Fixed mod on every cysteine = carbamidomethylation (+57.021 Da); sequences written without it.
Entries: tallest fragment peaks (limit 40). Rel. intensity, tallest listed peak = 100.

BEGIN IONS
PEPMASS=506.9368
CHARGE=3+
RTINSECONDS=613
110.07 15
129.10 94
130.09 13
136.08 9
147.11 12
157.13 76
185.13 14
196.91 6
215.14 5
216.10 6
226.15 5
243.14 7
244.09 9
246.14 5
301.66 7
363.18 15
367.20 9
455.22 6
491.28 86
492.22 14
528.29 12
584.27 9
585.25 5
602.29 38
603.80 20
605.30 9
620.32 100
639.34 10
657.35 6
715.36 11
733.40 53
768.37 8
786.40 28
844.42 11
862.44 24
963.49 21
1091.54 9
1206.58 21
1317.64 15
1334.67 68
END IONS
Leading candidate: AIKNETELEGMRK [0.99]
Formula: C63H111N19O22S | Theoretical neutral mass: 1517.7872 Da | Taxon: Sordaria macrospora | Precursor neutral mass: 1517.789 Da
Labelled peaks:
| m/z | ion |
|---|---|
| 129.10 | y1-H2O |
| 130.09 | y1-NH3 |
| 147.11 | y1 |
| 157.13 | a2 |
| 185.13 | b2 |
| 215.14 | int(EL-CO) |
| 216.10 | int(NE-CO) |
| 243.14 | int(EL) |
| 244.09 | int(NE) |
| 246.14 | y4++ |
| 301.66 | y5-H2O++ |
| 367.20 | y6++ |
| 491.28 | y4 |
| 603.80 | y10++ |
| 620.32 | y5 |
| 639.34 | b6-H2O |
| 657.35 | b6 |
| 733.40 | y6 |
| 786.40 | b7 |
| 862.44 | y7 |
| 963.49 | y8 |
| 1206.58 | y10 |
| 1317.64 | y11-NH3 |
| 1334.67 | y11 |

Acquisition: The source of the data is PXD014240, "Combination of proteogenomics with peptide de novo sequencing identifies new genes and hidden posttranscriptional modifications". Sample from Sordaria macrospora. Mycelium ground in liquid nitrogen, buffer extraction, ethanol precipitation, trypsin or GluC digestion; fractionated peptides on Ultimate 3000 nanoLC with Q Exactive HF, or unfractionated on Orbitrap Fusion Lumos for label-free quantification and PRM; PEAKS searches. Cleaved with trypsin.